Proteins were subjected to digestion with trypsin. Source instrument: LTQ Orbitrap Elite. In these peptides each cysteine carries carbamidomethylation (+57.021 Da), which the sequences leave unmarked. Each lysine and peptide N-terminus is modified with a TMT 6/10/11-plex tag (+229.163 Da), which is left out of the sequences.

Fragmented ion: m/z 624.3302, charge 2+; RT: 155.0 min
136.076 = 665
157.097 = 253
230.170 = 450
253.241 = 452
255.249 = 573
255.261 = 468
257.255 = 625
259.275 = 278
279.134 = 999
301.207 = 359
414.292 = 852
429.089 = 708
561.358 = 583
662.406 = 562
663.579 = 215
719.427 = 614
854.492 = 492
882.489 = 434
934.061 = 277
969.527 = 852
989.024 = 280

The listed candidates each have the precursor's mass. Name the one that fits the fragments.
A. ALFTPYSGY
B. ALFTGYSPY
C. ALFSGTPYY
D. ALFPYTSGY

Which one? B, ALFTGYSPY.

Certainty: 0.99
Peaks accounted for:
279.13	y2
414.29	b2
969.53	b7
136.08	immonium Y
719.43	b5
561.36	b3
662.41	b4
854.49	a6
230.17	intact tag
882.49	b6
301.21	b1